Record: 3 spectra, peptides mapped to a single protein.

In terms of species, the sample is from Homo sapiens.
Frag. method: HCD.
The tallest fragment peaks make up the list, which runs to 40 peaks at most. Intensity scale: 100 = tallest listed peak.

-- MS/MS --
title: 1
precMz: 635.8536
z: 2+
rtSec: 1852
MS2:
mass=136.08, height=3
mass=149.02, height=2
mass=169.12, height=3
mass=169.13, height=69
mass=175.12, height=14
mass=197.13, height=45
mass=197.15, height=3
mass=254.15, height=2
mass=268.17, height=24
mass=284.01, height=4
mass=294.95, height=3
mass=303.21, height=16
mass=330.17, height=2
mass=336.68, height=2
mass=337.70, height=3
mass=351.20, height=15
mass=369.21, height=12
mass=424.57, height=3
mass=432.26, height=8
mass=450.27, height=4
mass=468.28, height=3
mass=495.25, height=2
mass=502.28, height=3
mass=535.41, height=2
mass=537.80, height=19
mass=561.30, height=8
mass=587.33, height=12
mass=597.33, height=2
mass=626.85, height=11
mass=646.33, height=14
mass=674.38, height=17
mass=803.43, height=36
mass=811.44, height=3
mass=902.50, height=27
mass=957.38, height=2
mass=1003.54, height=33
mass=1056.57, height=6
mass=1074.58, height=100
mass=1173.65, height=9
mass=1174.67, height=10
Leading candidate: PVATVELEEKR
Match confidence: confident
Assigned peaks:
y1+	175.12
y2+	303.21
y3+	432.26
y4+	561.30
y5+	674.38
y5++	337.70
y6+	803.43
y7+	902.50
y8+	1003.54
y8++	502.28
y9+	1074.58
y9++	537.80
y10+	1173.65
y10++	587.33
b2+	197.13
b3+	268.17
b4+	369.21
b5+	468.28
b6+	597.33
y9-H2O+	1056.57
b4-H2O+	351.20
b5-H2O+	450.27
a2+	169.13
precursor-H2O++	626.85
TVE internal	330.17
y10+ M+1	1174.67

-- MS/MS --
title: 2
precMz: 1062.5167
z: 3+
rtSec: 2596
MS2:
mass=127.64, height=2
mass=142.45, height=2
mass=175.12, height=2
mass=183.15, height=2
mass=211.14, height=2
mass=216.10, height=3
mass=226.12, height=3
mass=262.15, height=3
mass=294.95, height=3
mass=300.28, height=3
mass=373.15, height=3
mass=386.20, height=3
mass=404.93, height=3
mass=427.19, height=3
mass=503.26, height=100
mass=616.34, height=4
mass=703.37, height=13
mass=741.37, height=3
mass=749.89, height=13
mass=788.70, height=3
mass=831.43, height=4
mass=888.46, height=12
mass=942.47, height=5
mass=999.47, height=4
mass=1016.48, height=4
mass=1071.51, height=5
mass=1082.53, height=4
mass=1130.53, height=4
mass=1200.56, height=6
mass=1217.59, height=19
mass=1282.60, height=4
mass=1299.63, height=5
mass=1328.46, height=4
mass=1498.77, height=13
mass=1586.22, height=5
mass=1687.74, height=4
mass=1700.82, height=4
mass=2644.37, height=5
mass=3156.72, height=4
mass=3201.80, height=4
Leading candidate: AVSQPQM(ox)ALEEVSVSDPLASNQGQSLPGSSR
Match confidence: confident
Assigned peaks:
y1+	175.12
y2+	262.15
y5+	503.26
y6+	616.34
y7+	703.37
y8+	831.43
y9+	888.46
y12+	1217.59
y15+	1498.77
y15++	749.89
y17+	1700.82
b4+	386.20
b9+	942.47
b10+	1071.51
b11+	1200.56
b12+	1299.63
y15-NH3++	741.37
b12-NH3+	1282.60
PL-CO internal	183.15
PL internal	211.14
SQ internal	216.10
QP internal	226.12
PQM(ox) internal	373.15

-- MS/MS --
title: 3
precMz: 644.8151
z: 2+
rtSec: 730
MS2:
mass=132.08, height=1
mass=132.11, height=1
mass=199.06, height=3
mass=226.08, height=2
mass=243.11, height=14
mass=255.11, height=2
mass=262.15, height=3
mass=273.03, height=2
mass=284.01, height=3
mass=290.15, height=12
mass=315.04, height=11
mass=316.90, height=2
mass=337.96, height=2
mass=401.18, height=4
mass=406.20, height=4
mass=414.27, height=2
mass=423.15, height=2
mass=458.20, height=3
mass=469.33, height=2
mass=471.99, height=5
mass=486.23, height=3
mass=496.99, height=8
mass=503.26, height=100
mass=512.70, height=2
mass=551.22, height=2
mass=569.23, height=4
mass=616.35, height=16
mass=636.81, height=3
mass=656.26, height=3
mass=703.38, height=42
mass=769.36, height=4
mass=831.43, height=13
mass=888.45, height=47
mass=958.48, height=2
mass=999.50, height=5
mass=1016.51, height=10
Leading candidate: ASNQGQSLPGSSR
Match confidence: confident
Assigned peaks:
y2+	262.15
y4+	406.20
y5+	503.26
y6+	616.35
y7+	703.38
y8+	831.43
y9+	888.45
y10+	1016.51
b4+	401.18
b5+	458.20
y5-NH3+	486.23
y10-NH3+	999.50
b3-H2O+	255.11
b6-NH3+	569.23
b7-NH3+	656.26
b8-NH3+	769.36
NQ internal	243.11

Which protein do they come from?
RNA polymerase II elongation factor ELL3 (ELL3, Q9HB65).

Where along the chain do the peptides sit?
AVSQPQMALEEVSVSDPLASNQGQSLPGSSR (151-181), ASNQGQSLPGSSR (169-181), PVATVELEEKR (220-230).

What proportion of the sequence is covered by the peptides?
Coverage by residue: 42 of 397 (11%).